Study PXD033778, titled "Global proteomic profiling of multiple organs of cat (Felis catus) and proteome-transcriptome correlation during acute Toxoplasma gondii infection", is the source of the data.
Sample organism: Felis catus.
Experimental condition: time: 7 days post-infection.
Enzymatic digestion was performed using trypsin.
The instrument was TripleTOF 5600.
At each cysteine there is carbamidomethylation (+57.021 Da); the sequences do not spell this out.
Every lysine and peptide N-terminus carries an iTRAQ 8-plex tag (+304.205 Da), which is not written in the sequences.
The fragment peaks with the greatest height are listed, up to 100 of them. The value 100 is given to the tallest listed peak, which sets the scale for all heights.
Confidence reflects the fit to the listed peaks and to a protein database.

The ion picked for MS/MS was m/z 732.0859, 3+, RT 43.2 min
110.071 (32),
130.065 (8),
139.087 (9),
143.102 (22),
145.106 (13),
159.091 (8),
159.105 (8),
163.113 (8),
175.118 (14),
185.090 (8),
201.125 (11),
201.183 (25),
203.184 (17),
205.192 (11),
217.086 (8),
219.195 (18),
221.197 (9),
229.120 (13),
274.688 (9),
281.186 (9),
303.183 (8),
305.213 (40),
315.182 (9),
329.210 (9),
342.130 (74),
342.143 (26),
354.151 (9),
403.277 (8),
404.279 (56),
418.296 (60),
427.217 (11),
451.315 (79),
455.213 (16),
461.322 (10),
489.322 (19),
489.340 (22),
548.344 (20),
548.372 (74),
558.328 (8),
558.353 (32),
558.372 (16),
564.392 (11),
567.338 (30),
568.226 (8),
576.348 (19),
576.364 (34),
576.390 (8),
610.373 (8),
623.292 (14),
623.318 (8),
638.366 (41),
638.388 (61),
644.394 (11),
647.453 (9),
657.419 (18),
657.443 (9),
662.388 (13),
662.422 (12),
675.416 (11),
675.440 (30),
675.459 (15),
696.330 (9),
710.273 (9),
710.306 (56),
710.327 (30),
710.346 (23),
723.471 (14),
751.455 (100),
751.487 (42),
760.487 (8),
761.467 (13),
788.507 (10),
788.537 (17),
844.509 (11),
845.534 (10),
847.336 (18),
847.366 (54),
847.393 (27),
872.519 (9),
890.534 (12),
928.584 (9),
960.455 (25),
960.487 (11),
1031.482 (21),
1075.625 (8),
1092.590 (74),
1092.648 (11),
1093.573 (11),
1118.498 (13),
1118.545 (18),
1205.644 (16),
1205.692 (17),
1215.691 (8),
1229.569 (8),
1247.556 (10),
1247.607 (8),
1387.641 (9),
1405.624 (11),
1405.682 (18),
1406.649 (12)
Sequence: VYALPEDLVEVNPK - high
Modifications: only the fixed ones; Elemental formula: C87[13C]14H164N22[15N]2O29; Error: -6.7 ppm; Intensity explained: 33%; Cleavages seen: 10 of 13; Organism: Felis catus; Observed mass: 2193.236 Da; Order not shown by the fragments: P5-D7, E10-V11
Ions assigned: {"274.688": "y2^2+", "305.213": "tag ion", "342.130": "internal PED", "404.279": "b1", "451.315": "y1", "455.213": "internal LPED", "548.372": "y2", "567.338": "b2", "638.388": "b3", "662.422": "y3", "723.471": "a4", "751.455": "b4", "872.519": "y5-H2O", "890.534": "y5", "1092.590": "b7", "1205.692": "b8"}